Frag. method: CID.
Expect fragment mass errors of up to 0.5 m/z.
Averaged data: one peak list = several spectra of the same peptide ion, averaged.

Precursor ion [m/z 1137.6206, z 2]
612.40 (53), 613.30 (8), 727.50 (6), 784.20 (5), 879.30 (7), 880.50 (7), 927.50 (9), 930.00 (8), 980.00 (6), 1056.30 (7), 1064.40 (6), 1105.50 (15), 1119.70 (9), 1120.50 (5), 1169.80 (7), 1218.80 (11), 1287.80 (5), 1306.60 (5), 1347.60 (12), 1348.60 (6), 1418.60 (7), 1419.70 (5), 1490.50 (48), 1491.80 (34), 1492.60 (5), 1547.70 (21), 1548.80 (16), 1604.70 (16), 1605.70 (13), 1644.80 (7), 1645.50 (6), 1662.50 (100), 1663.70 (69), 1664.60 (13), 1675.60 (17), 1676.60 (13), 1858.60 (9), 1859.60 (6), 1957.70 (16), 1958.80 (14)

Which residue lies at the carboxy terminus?
Lysine (K).

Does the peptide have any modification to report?
No modifications to list.

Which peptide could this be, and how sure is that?
VSLSLVANPSHLEAEDPVVLGK
ID confidence: 0.99

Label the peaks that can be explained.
{"612.40": "y6", "613.30": "y6 13C", "727.50": "y7", "784.20": "b8", "927.50": "y9", "930.00": "b18++", "1056.30": "y10", "1064.40": "b21++", "1105.50": "b11", "1218.80": "b12", "1306.60": "y12", "1347.60": "b13", "1348.60": "b13 13C", "1418.60": "b14", "1419.70": "b14 13C", "1490.50": "y14", "1547.70": "b15", "1548.80": "b15 13C", "1604.70": "y15", "1605.70": "y15 13C", "1644.80": "b16-H2O", "1645.50": "b16-NH3", "1662.50": "b16", "1663.70": "b16 13C", "1675.60": "y16", "1676.60": "y16 13C", "1858.60": "b18", "1859.60": "b18 13C", "1957.70": "b19", "1958.80": "b19 13C"}

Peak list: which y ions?
y6, y7, y9, y10, y12, y14, y15 and y16.

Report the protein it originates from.
2-oxoglutarate dehydrogenase, mitochondrial (kgd1, O74378), residues 358 to 379.